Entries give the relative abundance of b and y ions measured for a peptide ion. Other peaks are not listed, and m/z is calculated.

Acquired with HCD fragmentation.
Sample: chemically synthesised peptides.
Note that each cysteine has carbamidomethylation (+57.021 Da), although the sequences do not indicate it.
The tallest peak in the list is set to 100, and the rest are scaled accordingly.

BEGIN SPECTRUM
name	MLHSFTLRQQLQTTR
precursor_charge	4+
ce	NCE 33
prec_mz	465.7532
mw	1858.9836
Peak,mass,Height,ion
1,175.1190,27,y1
2,189.1108,2,y3^2
3,245.1318,4,b2
4,253.1401,1,y4^2
5,276.1666,18,y2
6,308.6492,1,b5^2
7,309.6821,1,y5^2
8,359.1731,2,b6^2
9,372.1991,4,b9^3
10,377.2143,100,y3
11,382.1907,29,b3
12,414.8853,1,b10^3
13,415.5739,1,y10^3
14,437.7407,1,y7^2
15,469.2228,8,b4
16,493.7657,10,b8^2
17,505.2729,75,y4
18,515.7913,7,y8^2
19,539.2936,10,y13^3
20,557.7949,27,b9^2
21,572.3333,13,y9^2
22,576.9883,1,y14^3
23,616.2912,3,b5
24,618.3569,6,y5
25,621.8242,51,b10^2
26,678.3663,7,b11^2
27,696.3913,4,y11^2
28,739.9073,15,y12^2
29,742.3956,1,b12^2
30,808.4368,1,y13^2
31,830.4229,1,b7
32,874.4741,1,y7
33,986.5240,2,b8
34,1114.5826,2,b9
35,1242.6412,1,b10
END SPECTRUM

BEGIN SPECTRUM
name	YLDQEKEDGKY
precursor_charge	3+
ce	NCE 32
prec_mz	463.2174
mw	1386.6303
Peak,mass,Height,ion
1,182.0812,89,y1
2,277.1547,22,b2
3,310.1761,18,y2
4,367.1976,38,y3
5,370.1847,7,y6^2
6,389.1925,3,b6^2
7,392.1816,5,b3
8,434.7060,4,y7^2
9,482.2245,26,y4
10,498.7353,16,y8^2
11,556.2487,100,y9^2
12,603.7855,9,b10^2
13,611.2672,22,y5
14,612.7908,59,y10^2
15,739.3621,30,y6
16,868.4047,32,y7
17,996.4633,6,y8
18,1111.4902,10,y9
END SPECTRUM

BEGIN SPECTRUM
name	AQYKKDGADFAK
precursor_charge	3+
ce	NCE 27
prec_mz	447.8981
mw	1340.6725
Peak,mass,Height,ion
1,147.1128,17,y1
2,200.1030,35,b2
3,218.1499,6,y2
4,276.1448,1,y5^2
5,304.6556,1,y6^2
6,310.1818,1,b5^2
7,362.1690,1,y7^2
8,363.1663,3,b3
9,365.2183,15,y3
10,367.6952,10,b6^2
11,396.2060,1,b7^2
12,426.2165,6,y8^2
13,431.7245,1,b8^2
14,480.2453,8,y4
15,489.2380,11,b9^2
16,490.2640,18,y9^2
17,491.2613,1,b4
18,551.2824,3,y5
19,571.7957,100,y10^2
20,598.2908,4,b11^2
21,608.3038,15,y6
22,635.8250,9,y11^2
23,723.3308,12,y7
24,734.3832,1,b6
25,791.4046,1,b7
26,851.4258,15,y8
27,862.4418,1,b8
28,977.4687,1,b9
29,979.5208,1,y9
END SPECTRUM

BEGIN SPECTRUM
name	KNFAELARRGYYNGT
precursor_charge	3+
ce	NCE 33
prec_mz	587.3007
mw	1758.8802
Peak,mass,Height,ion
1,120.0655,6,y1
2,177.0870,2,y2
3,243.1452,2,b2
4,291.1299,1,y3
5,390.2136,1,b3
6,461.2507,1,b4
7,529.2623,1,y9^2
8,585.8044,8,y10^2
9,590.2933,1,b5
10,650.3256,4,y11^2
11,685.8442,15,y12^2
12,735.3860,1,b12^2
13,759.3784,44,y13^2
14,792.4075,2,b13^2
15,816.3999,100,y14^2
16,820.9182,1,b14^2
END SPECTRUM

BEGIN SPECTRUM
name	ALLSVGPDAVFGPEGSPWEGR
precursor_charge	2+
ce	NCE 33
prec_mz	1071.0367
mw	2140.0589
Peak,mass,Height,ion
1,175.1190,8,y1
2,185.1284,52,b2
3,232.1404,30,y2
4,298.2125,21,b3
5,361.1830,8,y3
6,385.2445,22,b4
7,484.3130,3,b5
8,541.3344,3,b6
9,547.2623,4,y4
10,644.3151,47,y5
11,659.3148,1,y12^2
12,731.3471,10,y6
13,753.4141,2,b8
14,788.3686,35,y7
15,800.8732,2,y15^2
16,824.4512,4,b9
17,829.3839,3,y16^2
18,878.9181,1,y17^2
19,917.4112,2,y8
20,923.5197,2,b10
21,1014.4639,42,y9
22,1071.4854,91,y10
23,1218.5538,100,y11
24,1317.6222,28,y12
25,1388.6593,25,y13
26,1503.6863,5,y14
27,1600.7390,32,y15
28,1657.7605,56,y16
29,1756.8290,4,y17
30,1843.8610,4,y18
END SPECTRUM

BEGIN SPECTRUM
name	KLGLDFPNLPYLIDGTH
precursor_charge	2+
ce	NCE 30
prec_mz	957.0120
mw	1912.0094
Peak,mass,Height,ion
1,156.0768,100,y1
2,242.1863,7,b2
3,257.1244,17,y2
4,299.2078,4,b3
5,314.1459,62,y3
6,412.2918,15,b4
7,429.1729,58,y4
8,499.7871,2,b9^2
9,527.3188,57,b5
10,542.2569,31,y5
11,548.3135,4,b10^2
12,620.3220,6,y11^2
13,629.8452,5,b11^2
14,655.3409,18,y6
15,674.3872,58,b6
16,686.3872,7,b12^2
17,693.8563,4,y12^2
18,742.9292,1,b13^2
19,771.4399,3,b7
20,800.4427,1,b14^2
21,818.4043,5,y7
22,836.4225,3,y15^2
23,879.4772,2,b16^2
24,885.4828,9,b8
25,892.9645,6,y16^2
26,915.4570,80,y8
27,998.5670,48,b9
28,1028.5411,10,y9
29,1095.6198,2,b10
30,1142.5841,6,y10
31,1239.6368,51,y11
32,1258.6830,7,b11
33,1371.7671,8,b12
34,1386.7052,12,y12
35,1484.8512,6,b13
36,1599.8781,3,b14
END SPECTRUM

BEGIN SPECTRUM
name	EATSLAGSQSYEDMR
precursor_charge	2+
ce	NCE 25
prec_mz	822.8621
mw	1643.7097
Peak,mass,Height,ion
1,175.1190,4,y1
2,201.0870,5,b2
3,302.1347,6,b3
4,306.1594,11,y2
5,389.1667,5,b4
6,421.1864,9,y3
7,502.2508,13,b5
8,550.2289,9,y4
9,572.2404,2,y10^2
10,573.2878,16,b6
11,628.7824,4,y11^2
12,630.3093,3,b7
13,672.2985,3,y12^2
14,713.2923,10,y5
15,717.3414,2,b8
16,722.8223,9,y13^2
17,758.3408,1,y14^2
18,800.3243,25,y6
19,845.4000,3,b9
20,928.3829,15,y7
21,932.4319,1,b10
22,1015.4149,23,y8
23,1072.4364,100,y9
24,1143.4735,80,y10
25,1256.5576,11,y11
26,1343.5896,8,y12
27,1444.6373,1,y13
END SPECTRUM